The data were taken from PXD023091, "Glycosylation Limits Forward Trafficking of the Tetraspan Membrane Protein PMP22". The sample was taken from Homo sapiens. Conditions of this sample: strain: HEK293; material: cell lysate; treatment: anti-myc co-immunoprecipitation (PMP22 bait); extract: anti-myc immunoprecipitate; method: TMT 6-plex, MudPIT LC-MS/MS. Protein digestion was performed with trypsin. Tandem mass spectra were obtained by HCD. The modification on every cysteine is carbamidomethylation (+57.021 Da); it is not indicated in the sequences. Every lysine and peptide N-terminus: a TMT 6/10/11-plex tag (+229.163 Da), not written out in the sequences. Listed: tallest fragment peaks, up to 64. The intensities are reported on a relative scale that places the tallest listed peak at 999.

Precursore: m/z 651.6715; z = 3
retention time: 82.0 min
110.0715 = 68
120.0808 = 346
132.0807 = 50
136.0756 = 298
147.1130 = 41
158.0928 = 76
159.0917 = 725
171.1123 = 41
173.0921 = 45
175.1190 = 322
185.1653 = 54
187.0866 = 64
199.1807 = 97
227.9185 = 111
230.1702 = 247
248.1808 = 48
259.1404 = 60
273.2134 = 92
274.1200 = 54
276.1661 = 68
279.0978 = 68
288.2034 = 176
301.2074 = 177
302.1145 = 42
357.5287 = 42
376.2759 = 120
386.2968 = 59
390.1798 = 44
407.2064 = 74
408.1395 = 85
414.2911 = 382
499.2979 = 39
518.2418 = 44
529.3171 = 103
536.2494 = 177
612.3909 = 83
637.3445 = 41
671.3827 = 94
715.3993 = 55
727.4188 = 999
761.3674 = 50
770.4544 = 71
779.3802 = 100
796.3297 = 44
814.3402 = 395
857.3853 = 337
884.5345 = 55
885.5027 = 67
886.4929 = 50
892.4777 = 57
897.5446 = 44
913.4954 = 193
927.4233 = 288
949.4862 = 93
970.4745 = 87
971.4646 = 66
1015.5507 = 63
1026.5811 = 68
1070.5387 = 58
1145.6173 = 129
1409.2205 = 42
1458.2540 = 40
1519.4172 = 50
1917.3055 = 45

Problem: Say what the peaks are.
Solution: 175.1190 [y(1) +R], 276.1661 [y(2) +T], 407.2064 [y(3) +M], 536.2494 [y(4) +E], 814.3402 [y(6) +YD], 927.4233 [y(7) +I], 301.2074 [b(1) +A], 414.2911 [b(2) +L], 612.3909 [b(4) +PT], 727.4188 [b(5) +D], 913.4954 [b(6) +W], 1026.5811 [b(7) +L], 158.0928 [y(1)-NH3], 259.1404 [y(2)-NH3], 390.1798 [y(3)-NH3], 518.2418 [y(4)-H2O], 796.3297 [y(6)-H2O], 273.2134 [a(1)], 386.2968 [a(2)], 885.5027 [a(6)], 274.1200 [internal DW-CO], 279.0978 [internal YD], 302.1145 [internal DW], 408.1395 [internal YDE], 136.0756 [imm(Y)], 159.0917 [imm(W)], 230.1702 [tag ion]

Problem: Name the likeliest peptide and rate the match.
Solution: ALPTDWLIYDEMTR
Estimated confidence: secure

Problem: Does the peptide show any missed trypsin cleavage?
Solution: No missed sites.

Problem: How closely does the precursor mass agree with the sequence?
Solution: Error +0.5 ppm vs. calculated m/z 651.6712.

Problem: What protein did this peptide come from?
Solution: 3'-5' RNA helicase YTHDC2 (YTHDC2, Q9H6S0), residues 1029 to 1042.